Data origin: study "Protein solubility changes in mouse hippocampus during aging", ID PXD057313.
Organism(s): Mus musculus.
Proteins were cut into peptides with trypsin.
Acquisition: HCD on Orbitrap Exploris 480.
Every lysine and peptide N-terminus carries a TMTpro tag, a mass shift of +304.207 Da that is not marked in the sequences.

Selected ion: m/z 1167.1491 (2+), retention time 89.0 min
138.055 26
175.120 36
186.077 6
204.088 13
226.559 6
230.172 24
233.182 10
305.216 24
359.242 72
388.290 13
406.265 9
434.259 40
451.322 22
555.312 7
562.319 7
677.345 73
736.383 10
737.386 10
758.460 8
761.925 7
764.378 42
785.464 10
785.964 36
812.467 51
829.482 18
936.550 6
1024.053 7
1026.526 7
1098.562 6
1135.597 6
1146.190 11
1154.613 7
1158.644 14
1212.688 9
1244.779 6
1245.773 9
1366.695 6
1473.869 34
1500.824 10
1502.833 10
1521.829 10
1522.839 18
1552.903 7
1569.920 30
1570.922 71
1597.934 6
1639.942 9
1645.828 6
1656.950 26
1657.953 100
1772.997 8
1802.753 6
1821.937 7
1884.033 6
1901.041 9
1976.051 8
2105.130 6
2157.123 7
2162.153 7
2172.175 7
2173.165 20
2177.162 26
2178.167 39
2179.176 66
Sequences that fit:
1. EQDSPPMKPGALDAIR (confidence 99%)
Molecular formula: C89[13C]14H171N23[15N]4O31S | Calculated mass: 2332.2706 Da | Mass error: +5.6 ppm | From protein: Reticulon-1 (Rtn1, Q8K0T0) | Residues: 484-499 | Species: Mus musculus | Residues the ladder does not order: P5-M7, P9-D13, A14-I15
Matched peaks:
y1 175.120
intact tag 305.216
y3 359.242
a1 406.265
b1 434.259
b2 562.319
b3 677.345
a4 736.383
PPMK internal 758.460
b4 764.378
y12(2+) 785.464
y8 812.467
p-NH3(2+) 1158.644
y9 1244.779
y9 iso1 1245.773
b8 1521.829
b8 iso1 1522.839
y12-NH3 1552.903
y12 1569.920
y13 1656.950